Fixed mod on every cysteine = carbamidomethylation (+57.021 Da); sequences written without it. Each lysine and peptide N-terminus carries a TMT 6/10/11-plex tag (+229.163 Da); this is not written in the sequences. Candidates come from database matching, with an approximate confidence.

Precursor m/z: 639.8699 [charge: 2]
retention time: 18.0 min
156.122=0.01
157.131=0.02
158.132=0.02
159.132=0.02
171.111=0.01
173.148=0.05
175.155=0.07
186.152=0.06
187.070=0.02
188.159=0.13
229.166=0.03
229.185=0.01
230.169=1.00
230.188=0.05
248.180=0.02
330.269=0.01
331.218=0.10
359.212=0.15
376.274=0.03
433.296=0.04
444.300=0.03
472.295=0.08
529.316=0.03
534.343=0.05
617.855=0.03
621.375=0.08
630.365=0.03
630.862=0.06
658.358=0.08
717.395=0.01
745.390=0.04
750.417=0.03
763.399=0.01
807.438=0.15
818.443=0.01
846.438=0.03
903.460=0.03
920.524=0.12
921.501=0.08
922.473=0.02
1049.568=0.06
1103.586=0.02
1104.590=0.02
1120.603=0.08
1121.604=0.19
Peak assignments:
y1 +K 376.274
y2 +G 433.296
y3 +T 534.343
y4 +S 621.375
y5 +E 750.417
y6 +G 807.438
y7 +I 920.524
b1 +E 359.212
b2 +I 472.295
b3 +G 529.316
b4 +E 658.358
b5 +S 745.390
b6 +T 846.438
b7 +G 903.460
a1 331.218
a2 444.300
a4 630.365
a5 717.395
a6 818.443
precursor-H2O^2+ 630.862
cleaved tag 230.169
Peptide call: EIGESTGK (prob. 0.99)
Chemical formula: C49[13C]8H97N11[15N]2O19
Mass error: +1.5 ppm
Intensity explained: 68%
Observed mass: 1277.725 Da

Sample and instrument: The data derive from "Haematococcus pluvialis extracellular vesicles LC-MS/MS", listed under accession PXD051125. Recorded for this sample: organism: Haematococcus pluvialis; material: extracellular vesicles from culture medium; treatment: high light (350 µmol/m2/s) and sodium acetate (45 mM) stress; extract: exosome protein extraction kit, tryptic peptides; method: TMT labelling, HPLC fractionation, LC-MS/MS. The peptides come from proteins digested with trypsin.